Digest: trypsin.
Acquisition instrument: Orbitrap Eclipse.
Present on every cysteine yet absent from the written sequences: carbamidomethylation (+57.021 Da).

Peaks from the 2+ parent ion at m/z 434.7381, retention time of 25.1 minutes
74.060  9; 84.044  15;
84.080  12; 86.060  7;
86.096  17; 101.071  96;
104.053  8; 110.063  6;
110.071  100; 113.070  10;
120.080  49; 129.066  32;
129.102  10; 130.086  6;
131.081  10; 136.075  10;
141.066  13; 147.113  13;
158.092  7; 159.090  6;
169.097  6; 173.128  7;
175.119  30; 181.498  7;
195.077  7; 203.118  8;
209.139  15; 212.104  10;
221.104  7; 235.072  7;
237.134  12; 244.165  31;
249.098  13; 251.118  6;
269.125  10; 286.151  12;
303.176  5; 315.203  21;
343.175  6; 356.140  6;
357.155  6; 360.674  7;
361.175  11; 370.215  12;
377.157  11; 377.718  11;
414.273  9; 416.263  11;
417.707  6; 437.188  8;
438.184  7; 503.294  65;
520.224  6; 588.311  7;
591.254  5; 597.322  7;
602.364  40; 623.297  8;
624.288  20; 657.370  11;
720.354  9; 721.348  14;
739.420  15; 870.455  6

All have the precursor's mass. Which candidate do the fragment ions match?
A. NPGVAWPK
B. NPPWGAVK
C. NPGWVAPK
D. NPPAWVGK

NPGWVAPK, candidate C. The matched b and y ions number 6 for A, 5 for B, 8 for C and 4 for D.

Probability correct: 99%
Marked peaks: {"y1": 147.113, "y2": 244.165, "y3": 315.203, "y4": 414.273, "y6": 657.370, "y7^2+": 377.718, "b2": 212.104, "b3": 269.125, "y1-H2O": 129.102, "y1-NH3": 130.086, "b2-NH3": 195.077, "b3-H2O": 251.118, "b4-H2O": 437.188, "b4-NH3": 438.184, "K-NH3 immonium": 84.080, "W immonium": 159.090}
Likely co-fragmented peptide: GAGTQQHVSMHVSLQR, charge 4, m/z 434.72; its peaks: b2 129.066, y1 175.119, y2 303.176, y3 416.263, y4 503.294, y5 602.364, y6 739.420